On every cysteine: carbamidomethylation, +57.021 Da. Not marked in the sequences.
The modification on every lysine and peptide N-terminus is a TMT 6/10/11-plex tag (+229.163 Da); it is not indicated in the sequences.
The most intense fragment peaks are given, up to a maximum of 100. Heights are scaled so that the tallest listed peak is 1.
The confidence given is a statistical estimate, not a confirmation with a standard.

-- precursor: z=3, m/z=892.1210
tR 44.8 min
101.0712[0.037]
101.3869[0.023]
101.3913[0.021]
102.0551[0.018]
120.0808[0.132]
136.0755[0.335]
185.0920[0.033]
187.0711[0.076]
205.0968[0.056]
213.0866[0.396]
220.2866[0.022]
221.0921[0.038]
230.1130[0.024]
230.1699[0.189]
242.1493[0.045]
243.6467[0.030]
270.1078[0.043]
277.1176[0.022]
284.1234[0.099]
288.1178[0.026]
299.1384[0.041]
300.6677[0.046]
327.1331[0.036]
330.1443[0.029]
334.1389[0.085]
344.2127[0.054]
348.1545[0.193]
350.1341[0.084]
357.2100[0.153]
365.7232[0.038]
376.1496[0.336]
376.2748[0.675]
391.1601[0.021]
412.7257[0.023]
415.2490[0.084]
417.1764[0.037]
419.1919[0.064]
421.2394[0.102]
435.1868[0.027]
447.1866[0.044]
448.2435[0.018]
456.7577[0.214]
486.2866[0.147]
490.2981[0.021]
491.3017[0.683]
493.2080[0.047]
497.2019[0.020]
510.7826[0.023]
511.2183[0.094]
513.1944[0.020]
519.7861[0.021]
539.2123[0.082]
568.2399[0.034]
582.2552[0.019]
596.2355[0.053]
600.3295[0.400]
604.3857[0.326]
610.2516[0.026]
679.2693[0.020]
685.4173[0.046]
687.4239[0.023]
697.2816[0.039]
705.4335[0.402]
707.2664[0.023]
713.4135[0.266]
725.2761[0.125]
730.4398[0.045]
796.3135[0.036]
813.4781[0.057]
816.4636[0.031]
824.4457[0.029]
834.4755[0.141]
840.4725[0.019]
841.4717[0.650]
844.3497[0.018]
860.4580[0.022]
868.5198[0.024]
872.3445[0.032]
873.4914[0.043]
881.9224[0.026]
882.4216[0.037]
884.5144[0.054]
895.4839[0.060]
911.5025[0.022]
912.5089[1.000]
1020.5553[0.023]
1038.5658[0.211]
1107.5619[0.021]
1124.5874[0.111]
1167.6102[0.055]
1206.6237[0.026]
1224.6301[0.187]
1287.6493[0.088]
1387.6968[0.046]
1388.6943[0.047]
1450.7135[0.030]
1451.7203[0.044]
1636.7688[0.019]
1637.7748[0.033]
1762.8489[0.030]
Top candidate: NAANLQAPDYYGEFGETLDK
Match confidence: 0.99
Other possibilities: nothing close
Molecular formula: C114[13C]8H182N26[15N]2O39
Calculated mass: 2673.3328 Da
Cleavages seen: 17 of 19
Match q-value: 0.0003
Peak identities: imm Q = 101.07 | imm E = 102.06 | imm F = 120.08 | imm Y = 136.08 | int(PD-28) = 185.09 | int(GE) = 187.07 | int(FG) = 205.10 | int(PD) = 213.09 | int(YG) = 221.09 | tag ion = 230.17 | int(LQ) = 242.15 | int(GET-18) = 270.11 | int(EF) = 277.12 | int(APD) = 284.12 | int(GET) = 288.12 | int(YY-28) = 299.14 | int(YY) = 327.13 | int(GEF) = 334.14 | b1 = 344.21 | int(YGE) = 350.13 | int(PDY) = 376.15 | y1 = 376.27 | int(GEFG) = 391.16 | b2 = 415.25 | int(FGET) = 435.19 | int(APDY) = 447.19 | b3 = 486.29 | y2 = 491.30 | int(YGEF) = 497.20 | y7-18^2 = 510.78 | int(YYGE) = 513.19 | y7^2 = 519.79 | int(PDYY) = 539.21 | int(PDYYG) = 596.24 | b4 = 600.33 | y3 = 604.39 | a5 = 685.42 | y4-18 = 687.42 | y4 = 705.43 | b5 = 713.41 | int(PDYYGE) = 725.28 | a6 = 813.48 | y5-18 = 816.46 | b6-17 = 824.45 | y5 = 834.48 | b6 = 841.47 | y6-18 = 873.49 | y13^2 = 881.92 | y13^2 M+1 = 882.42 | a7 = 884.51 | b7-17 = 895.48 | b7 = 912.51 | y7-18 = 1020.56 | y7 = 1038.57 | b9-17 = 1107.56 | b9 = 1124.59 | y8 = 1167.61 | y9-18 = 1206.62 | y9 = 1224.63 | b10 = 1287.65 | y10 = 1387.70 | y10 M+1 = 1388.69 | b11 = 1450.71 | b11 M+1 = 1451.72 | b13 = 1636.77 | b13 M+1 = 1637.77 | y13 = 1762.85

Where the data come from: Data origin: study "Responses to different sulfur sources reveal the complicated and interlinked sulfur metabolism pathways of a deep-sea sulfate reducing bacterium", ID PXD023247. In terms of species, the sample is from Oceanidesulfovibrio marinus. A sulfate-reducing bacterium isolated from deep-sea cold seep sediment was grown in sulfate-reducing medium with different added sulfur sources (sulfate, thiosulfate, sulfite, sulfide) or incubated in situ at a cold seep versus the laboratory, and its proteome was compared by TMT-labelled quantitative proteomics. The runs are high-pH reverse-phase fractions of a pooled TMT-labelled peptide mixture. Experimental condition: run type: fraction series; strain: CS1; material: cells. For digestion, trypsin was used. Precursors were fragmented using HCD; instrument: Q Exactive Plus.